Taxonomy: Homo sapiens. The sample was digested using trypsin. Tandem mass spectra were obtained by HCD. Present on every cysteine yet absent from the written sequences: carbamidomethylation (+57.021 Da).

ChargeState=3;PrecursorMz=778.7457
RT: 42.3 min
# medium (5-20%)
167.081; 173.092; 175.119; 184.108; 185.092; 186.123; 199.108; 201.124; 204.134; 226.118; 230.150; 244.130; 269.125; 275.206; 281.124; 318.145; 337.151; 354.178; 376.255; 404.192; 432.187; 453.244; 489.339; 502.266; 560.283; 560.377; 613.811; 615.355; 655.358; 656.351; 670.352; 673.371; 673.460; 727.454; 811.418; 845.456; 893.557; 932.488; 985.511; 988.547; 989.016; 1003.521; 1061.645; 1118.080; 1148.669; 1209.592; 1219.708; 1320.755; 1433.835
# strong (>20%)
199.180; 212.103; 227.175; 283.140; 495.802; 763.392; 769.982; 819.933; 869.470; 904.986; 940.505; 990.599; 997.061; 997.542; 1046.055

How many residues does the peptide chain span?
Its length is 21 residues.

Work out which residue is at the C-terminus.
Arginine (R)

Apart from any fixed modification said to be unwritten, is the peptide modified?
Modifications to report: none.

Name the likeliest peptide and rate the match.
1) VGSPNAAVLWLWSSHNRVNAR - 0.99

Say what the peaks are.
  175.119 y1
  226.118 b3-H2O
  244.130 b3
  283.140 int PNA
  354.178 int PNAA
  453.244 int PNAAV
  613.811 y10(2+)
  670.352 y11(2+)
  763.392 y12(2+)
  811.418 y13-NH3(2+)
  819.933 y13(2+)
  869.470 y14(2+)
  904.986 y15(2+)
  940.505 y16(2+)
  989.016 y17-NH3(2+)
  1046.055 y18(2+)
  1118.080 y20(2+)
  1209.592 y10-NH3

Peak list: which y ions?
y1, y10, y11, y12, y13, y14, y15, y16, y18 and y20.

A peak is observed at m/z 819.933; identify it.
You are looking at y13(2+) at m/z 819.933, which corresponds to the last 13 residues (LWLWSSHNRVNAR), charge 2+.

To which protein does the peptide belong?
Sulfhydryl oxidase 1 (QSOX1, O00391), residues 467 to 487.